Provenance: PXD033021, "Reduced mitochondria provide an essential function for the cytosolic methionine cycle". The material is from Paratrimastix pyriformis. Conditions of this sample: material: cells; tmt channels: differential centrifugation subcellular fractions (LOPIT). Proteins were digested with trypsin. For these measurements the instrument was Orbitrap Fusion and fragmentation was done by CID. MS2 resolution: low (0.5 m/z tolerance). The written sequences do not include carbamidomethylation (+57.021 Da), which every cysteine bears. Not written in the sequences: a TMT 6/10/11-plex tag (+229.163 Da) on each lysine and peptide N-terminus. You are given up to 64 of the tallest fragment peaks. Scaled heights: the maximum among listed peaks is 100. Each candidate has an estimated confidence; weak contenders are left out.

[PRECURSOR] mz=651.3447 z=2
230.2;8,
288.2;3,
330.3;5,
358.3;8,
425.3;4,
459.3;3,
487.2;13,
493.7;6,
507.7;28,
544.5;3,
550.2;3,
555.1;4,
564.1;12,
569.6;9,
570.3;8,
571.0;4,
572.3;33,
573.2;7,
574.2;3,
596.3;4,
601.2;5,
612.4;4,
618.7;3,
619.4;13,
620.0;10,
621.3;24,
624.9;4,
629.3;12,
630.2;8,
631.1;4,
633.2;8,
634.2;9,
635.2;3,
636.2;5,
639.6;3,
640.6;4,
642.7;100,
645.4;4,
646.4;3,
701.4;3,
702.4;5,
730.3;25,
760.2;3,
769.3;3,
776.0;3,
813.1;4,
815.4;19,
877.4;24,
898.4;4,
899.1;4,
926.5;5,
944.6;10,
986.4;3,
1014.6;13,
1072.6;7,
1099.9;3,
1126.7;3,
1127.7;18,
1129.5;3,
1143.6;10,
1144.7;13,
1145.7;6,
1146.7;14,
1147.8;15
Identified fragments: 288.2 -> y2, 425.3 -> y3, 572.3 -> y4, 701.4 -> y5, 815.4 -> y6, 944.6 -> y7, 358.3 -> b1, 487.2 -> b2, 730.3 -> b4, 877.4 -> b5, 1014.6 -> b6, 507.7 -> b6^2+, 1127.7 -> b7, 926.5 -> y7-H2O, 330.3 -> a1, 459.3 -> a2, 702.4 -> a4, 642.7 -> precursor-H2O^2+, 573.2 -> y4 M+1
Assignment: QENEFHLR [99%]
Modifications: only the fixed ones
Molecular formula: C54[13C]4H89N16[15N]O17
Calculated monoisotopic mass: 1300.6727 Da
Intensity explained: 53%
Cleavages seen: 7 of 7
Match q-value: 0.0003
Protein match: Splicing factor Cactin (PAPYR_9748, A0ABQ8UEU6)
Protein's organism: Paratrimastix pyriformis
Measured neutral mass: 1300.675 Da